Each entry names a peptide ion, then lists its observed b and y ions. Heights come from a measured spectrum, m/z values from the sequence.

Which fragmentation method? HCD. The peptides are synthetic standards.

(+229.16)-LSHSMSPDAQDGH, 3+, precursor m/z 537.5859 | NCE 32
156.077 : 31 (y1)
213.098 : 20 (y2)
284.176 : 50 (b3^2+)
327.692 : 100 (b4^2+)
328.125 : 16 (y3)
343.254 : 5 (b1)
370.154 : 38 (y7^2+)
393.212 : 15 (b5^2+)
413.670 : 9 (y8^2+)
430.286 : 20 (b2)
436.729 : 40 (b6^2+)
456.184 : 6 (y4)
485.255 : 1 (b7^2+)
527.221 : 34 (y5)
542.768 : 16 (b8^2+)
567.345 : 28 (b3)
578.287 : 8 (b9^2+)
642.248 : 17 (y6)
654.377 : 18 (b4)
699.830 : 7 (b11^2+)
739.301 : 65 (y7)
785.418 : 12 (b5)
826.333 : 37 (y8)
872.450 : 19 (b6)
957.373 : 10 (y9)
1044.405 : 6 (y10)
1084.529 : 2 (b8)

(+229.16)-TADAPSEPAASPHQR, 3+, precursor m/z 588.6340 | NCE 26
175.119 : 3 (y1)
269.148 : 4 (y4^2+)
312.664 : 3 (y5^2+)
348.183 : 4 (y6^2+)
432.228 : 92 (y8^2+)
517.282 : 11 (b3)
537.289 : 15 (y4)
588.319 : 100 (b4)
588.791 : 25 (y11^2+)
624.321 : 16 (y5)
695.358 : 16 (y6)
766.395 : 9 (y7)
772.404 : 15 (b6)
863.448 : 55 (y8)
901.446 : 66 (b7)

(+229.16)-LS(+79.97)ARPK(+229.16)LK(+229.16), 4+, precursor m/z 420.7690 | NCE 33
315.228 : 7 (y4^3+)
343.254 : 2 (b1)
367.262 : 4 (y5^3+)
369.199 : 10 (b4^2+)
376.276 : 9 (y1)
390.941 : 88 (y6^3+)
423.812 : 7 (y3^2+)
472.339 : 100 (y4^2+)
489.360 : 6 (y2)
510.253 : 2 (b2)

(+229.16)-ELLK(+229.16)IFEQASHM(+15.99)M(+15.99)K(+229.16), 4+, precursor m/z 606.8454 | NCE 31
376.276 : 40 (y1)
404.206 : 20 (y4^2+)
471.823 : 20 (b4^2+)
523.311 : 40 (y2)
528.365 : 40 (b5^2+)
585.678 : 40 (b11^3+)
601.899 : 20 (b6^2+)
634.690 : 20 (b12^3+)
666.421 : 60 (b7^2+)
670.347 : 20 (y3)
730.450 : 40 (b8^2+)
765.968 : 60 (b9^2+)
809.484 : 100 (b10^2+)

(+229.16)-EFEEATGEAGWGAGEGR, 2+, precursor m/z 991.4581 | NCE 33
175.119 : 18 (y1)
232.140 : 67 (y2)
359.213 : 100 (b1)
418.204 : 15 (y4)
489.242 : 14 (y5)
506.281 : 39 (b2)
546.263 : 25 (y6)
635.324 : 80 (b3)
732.342 : 12 (y7)
764.366 : 79 (b4)
789.364 : 27 (y8)
835.404 : 50 (b5)
860.401 : 74 (y9)
936.451 : 34 (b6)
993.473 : 13 (b7)
1046.465 : 41 (y11)
1122.515 : 45 (b8)
1147.513 : 45 (y12)
1193.552 : 27 (b9)
1218.550 : 51 (y13)
1250.574 : 32 (b10)
1347.592 : 37 (y14)
1436.653 : 13 (b11)
1476.635 : 20 (y15)
1623.703 : 31 (y16)

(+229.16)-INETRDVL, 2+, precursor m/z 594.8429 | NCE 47
132.102 : 26 (y1)
231.170 : 30 (y2)
343.254 : 94 (b1)
422.248 : 19 (b5^2+)
457.297 : 100 (b2)
479.761 : 31 (b6^2+)
502.298 : 14 (y4)
603.346 : 58 (y5)
687.387 : 33 (b4)
732.389 : 11 (y6)
846.432 : 22 (y7)

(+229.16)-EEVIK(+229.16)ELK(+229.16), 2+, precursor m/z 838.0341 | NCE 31
376.276 : 100 (y1)
488.255 : 15 (b2)
489.360 : 18 (y2)
587.324 : 15 (b3)
593.858 : 16 (b6^2+)
594.410 : 13 (y6^2+)
618.402 : 12 (y3)
650.400 : 15 (b7^2+)
658.931 : 27 (y7^2+)
700.408 : 12 (b4)
975.660 : 27 (y4)
1057.666 : 9 (b5)
1088.744 : 19 (y5)
1186.708 : 19 (b6)
1299.792 : 19 (b7)

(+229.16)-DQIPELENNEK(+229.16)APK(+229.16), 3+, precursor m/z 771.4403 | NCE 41
345.197 : 60 (b1)
376.276 : 18 (y1)
451.315 : 6 (y4^2+)
473.256 : 100 (b2)
473.328 : 59 (y2)
515.837 : 2 (y5^2+)
544.366 : 16 (y3)
572.858 : 2 (y6^2+)
586.340 : 42 (b3)
629.880 : 3 (y7^2+)
683.393 : 2 (b4)
694.401 : 2 (y8^2+)
750.943 : 3 (y9^2+)
812.435 : 13 (b5)
863.991 : 7 (y11^2+)
884.978 : 2 (b11^2+)
901.624 : 3 (y4)
920.496 : 1 (b12^2+)
925.519 : 4 (b6)
1054.562 : 3 (b7)
1168.605 : 2 (b8)
1411.690 : 1 (b10)

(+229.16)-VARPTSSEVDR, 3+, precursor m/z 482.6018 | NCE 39
175.119 : 100 (y1)
278.692 : 26 (b3^2+)
290.146 : 4 (y2)
327.218 : 1 (b4^2+)
329.239 : 18 (b1)
377.742 : 1 (b5^2+)
389.214 : 15 (y3)
400.276 : 13 (b2)
421.258 : 2 (b6^2+)
445.714 : 5 (y8^2+)
464.774 : 7 (b7^2+)
518.257 : 5 (y4)
523.765 : 1 (y9^2+)
529.296 : 39 (b8^2+)
559.283 : 5 (y10^2+)
578.830 : 6 (b9^2+)
605.289 : 10 (y5)
636.343 : 29 (b10^2+)
692.321 : 15 (y6)
793.369 : 6 (y7)
890.421 : 13 (y8)
1057.584 : 1 (b8)
1117.560 : 2 (y10)

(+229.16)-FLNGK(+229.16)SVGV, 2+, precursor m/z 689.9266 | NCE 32
377.239 : 44 (b1)
490.323 : 27 (b2)
509.826 : 30 (b5^2+)
553.342 : 38 (b6^2+)
602.876 : 100 (b7^2+)
604.366 : 14 (b3)
631.387 : 53 (b8^2+)
661.387 : 8 (b4)
718.466 : 3 (y5)
775.488 : 19 (y6)
889.530 : 22 (y7)
1002.615 : 30 (y8)

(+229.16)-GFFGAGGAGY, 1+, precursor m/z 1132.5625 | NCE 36
182.081 : 3 (y1)
239.103 : 6 (y2)
287.192 : 66 (b1)
310.140 : 1 (y3)
434.260 : 96 (b2)
552.241 : 1 (y7)
581.328 : 63 (b3)
638.350 : 100 (b4)
709.387 : 44 (b5)
766.409 : 43 (b6)
823.430 : 53 (b7)
894.467 : 15 (b8)
951.489 : 9 (b9)

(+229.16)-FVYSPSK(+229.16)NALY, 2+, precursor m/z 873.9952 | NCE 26
377.239 : 34 (b1)
476.307 : 39 (b2)
634.376 : 11 (b7^2+)
639.370 : 26 (b3)
691.398 : 22 (b8^2+)
726.402 : 33 (b4)
726.916 : 59 (b9^2+)
783.458 : 100 (b10^2+)
837.503 : 3 (y5)
910.487 : 2 (b6)
924.535 : 3 (y6)
1021.588 : 30 (y7)
1108.620 : 22 (y8)
1271.683 : 24 (y9)
1370.752 : 16 (y10)

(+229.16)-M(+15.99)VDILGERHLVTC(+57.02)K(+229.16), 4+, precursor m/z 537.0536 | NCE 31
268.657 : 9 (y2^2+)
319.181 : 15 (y3^2+)
368.715 : 2 (y4^2+)
376.276 : 24 (y1)
377.206 : 3 (b1)
432.903 : 8 (b9^3+)
470.597 : 11 (b10^3+)
476.274 : 5 (b2)
481.276 : 5 (y10^3+)
493.786 : 1 (y6^2+)
503.620 : 8 (b11^3+)
518.971 : 6 (y11^3+)
536.306 : 34 (y2)
537.303 : 100 (b12^3+)
571.837 : 3 (y7^2+)
580.321 : 8 (b8^2+)
591.301 : 36 (b3)
636.358 : 7 (y8^2+)
637.354 : 73 (y3)
648.850 : 62 (b9^2+)
664.869 : 73 (y9^2+)
704.385 : 29 (b4)
705.392 : 40 (b10^2+)
721.411 : 31 (y10^2+)
736.422 : 9 (y4)
754.926 : 12 (b11^2+)
777.953 : 5 (y11^2+)
805.450 : 4 (b12^2+)
817.469 : 1 (b5)
835.466 : 1 (y12^2+)
849.507 : 1 (y5)

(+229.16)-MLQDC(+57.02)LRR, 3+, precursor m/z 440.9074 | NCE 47
166.114 : 1 (y2^2+)
175.119 : 100 (y1)
222.656 : 2 (y3^2+)
302.671 : 21 (y4^2+)
331.220 : 4 (y2)
361.211 : 82 (b1)
424.214 : 1 (y6^2+)
444.304 : 2 (y3)
474.295 : 27 (b2)
480.756 : 2 (y7^2+)
602.353 : 5 (b3)
604.335 : 2 (y4)
717.380 : 6 (b4)